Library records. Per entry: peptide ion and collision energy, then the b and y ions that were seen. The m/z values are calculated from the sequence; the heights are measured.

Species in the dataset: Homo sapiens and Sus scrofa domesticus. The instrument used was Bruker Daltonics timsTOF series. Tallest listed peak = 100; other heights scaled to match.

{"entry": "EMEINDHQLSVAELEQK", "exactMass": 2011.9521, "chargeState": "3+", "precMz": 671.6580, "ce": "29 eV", "peak_list": {"359.193": [53, "y6++"], "390.133": [39, "b3"], "517.298": [21, "y4"], "555.748": [47, "b9++"], "599.264": [44, "b10++"], "641.344": [27, "y11++"], "646.341": [36, "y5"], "648.798": [32, "b11++"], "698.857": [63, "y12++"], "717.378": [77, "y6"], "755.878": [100, "y13++"], "812.420": [43, "y14++"], "816.446": [30, "y7"], "876.942": [47, "y15++"], "903.478": [25, "y8"], "1016.562": [31, "y9"], "1144.621": [22, "y10"], "1197.521": [5, "b10"]}}

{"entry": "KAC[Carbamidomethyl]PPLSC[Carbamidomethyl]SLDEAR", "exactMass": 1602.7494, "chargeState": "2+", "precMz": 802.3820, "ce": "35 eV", "peak_list": {"246.156": [100, "y2"], "360.170": [8, "b3"], "375.199": [24, "y3"], "850.372": [41, "y7"], "937.404": [57, "y8"], "1244.594": [30, "y11"], "1358.608": [36, "b12"], "1404.625": [54, "y12"], "1475.662": [9, "y13"]}}

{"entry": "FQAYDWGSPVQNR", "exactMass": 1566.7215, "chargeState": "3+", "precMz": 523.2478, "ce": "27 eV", "peak_list": {"276.134": [43, "b2"], "307.174": [7, "y5++"], "347.171": [54, "b3"], "350.690": [38, "y6++"], "417.220": [56, "y3"], "516.289": [100, "y4"], "613.342": [73, "y5"], "625.262": [43, "b5"], "700.374": [33, "y6"], "757.395": [26, "y7"], "811.341": [40, "b6"], "868.362": [35, "b7"]}}

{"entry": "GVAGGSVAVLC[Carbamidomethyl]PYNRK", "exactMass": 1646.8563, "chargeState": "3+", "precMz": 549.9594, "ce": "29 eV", "peak_list": {"417.257": [67, "y3"], "580.320": [19, "y4"], "653.850": [35, "y11++"], "677.373": [100, "y5"], "682.361": [97, "y12++"], "710.872": [71, "y13++"], "746.390": [17, "y14++"], "837.404": [42, "y6"], "950.488": [35, "y7"], "1049.556": [8, "y8"], "1120.593": [24, "y9"], "1345.657": [8, "b14"]}}

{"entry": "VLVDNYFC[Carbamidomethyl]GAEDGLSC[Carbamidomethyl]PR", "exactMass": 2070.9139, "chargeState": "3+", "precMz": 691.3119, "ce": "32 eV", "peak_list": {"312.228": [59, "b3"], "432.202": [72, "y3"], "519.234": [69, "y4"], "541.298": [45, "b5"], "611.253": [50, "y11++"], "632.318": [50, "y5"], "689.340": [100, "y6"], "704.361": [38, "b6"], "804.367": [57, "y7"], "851.430": [60, "b7"], "933.409": [62, "y8"], "1011.460": [44, "b8"], "1061.468": [32, "y10"], "1068.482": [51, "b9"], "1383.589": [21, "b12"]}}